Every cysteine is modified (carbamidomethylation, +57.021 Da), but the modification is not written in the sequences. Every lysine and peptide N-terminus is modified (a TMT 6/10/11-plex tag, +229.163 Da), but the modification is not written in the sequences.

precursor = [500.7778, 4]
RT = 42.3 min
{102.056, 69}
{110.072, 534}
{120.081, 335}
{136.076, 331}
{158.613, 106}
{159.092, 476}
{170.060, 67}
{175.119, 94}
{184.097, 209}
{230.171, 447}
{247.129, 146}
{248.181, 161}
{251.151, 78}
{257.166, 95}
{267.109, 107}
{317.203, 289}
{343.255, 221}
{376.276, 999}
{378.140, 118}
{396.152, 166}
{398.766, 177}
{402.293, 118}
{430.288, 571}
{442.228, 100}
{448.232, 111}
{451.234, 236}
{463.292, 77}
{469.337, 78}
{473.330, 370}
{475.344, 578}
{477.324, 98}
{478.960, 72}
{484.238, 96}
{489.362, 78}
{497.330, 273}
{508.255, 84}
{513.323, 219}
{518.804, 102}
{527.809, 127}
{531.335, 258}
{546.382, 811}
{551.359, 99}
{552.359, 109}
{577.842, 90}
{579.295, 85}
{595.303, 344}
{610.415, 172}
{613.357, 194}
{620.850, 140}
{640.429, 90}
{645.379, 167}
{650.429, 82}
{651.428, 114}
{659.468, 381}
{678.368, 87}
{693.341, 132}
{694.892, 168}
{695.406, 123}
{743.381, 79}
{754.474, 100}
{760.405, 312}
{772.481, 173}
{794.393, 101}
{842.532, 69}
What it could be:
1) SLTNDWEEHLAVK	99%
Modified residues: only the fixed ones
Molecular formula: C84[13C]8H144N20[15N]2O27
Matched intensity: 59%
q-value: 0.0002
Neutral mass: 1999.082 Da
Order taken from the database: none
Fragment annotation: 102.056 -> imm. E, 110.072 -> imm. H, 159.092 -> imm. W, 230.171 -> tag ion, 251.151 -> int. HL, 267.109 -> int. EH, 317.203 -> b1, 376.276 -> y1, 378.140 -> int. EEH-H2O, 396.152 -> int. EEH, 398.766 -> y5 2+, 402.293 -> a2, 430.288 -> b2, 451.234 -> int. EHLA, 463.292 -> y6 2+, 475.344 -> y2, 513.323 -> b3-H2O, 518.804 -> y7-H2O 2+, 527.809 -> y7 2+, 531.335 -> b3, 546.382 -> y3, 620.850 -> y8 2+, 645.379 -> b4, 659.468 -> y4, 678.368 -> y9 2+, 743.381 -> b5-NH3, 760.405 -> b5
Further peaks fit a co-eluting peptide: DYANTLFICR/3 at m/z 501.26, with 175.119 -> y1, 448.232 -> y3, 579.295 -> b3, 595.303 -> y4, 693.341 -> b4, 794.393 -> b5

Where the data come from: The biological material was derived from Rattus norvegicus. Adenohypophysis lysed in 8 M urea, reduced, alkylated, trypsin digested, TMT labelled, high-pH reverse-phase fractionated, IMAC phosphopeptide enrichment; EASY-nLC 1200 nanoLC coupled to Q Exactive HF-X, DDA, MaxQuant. Peptides were generated by digestion with trypsin. Fragmentation technique: HCD.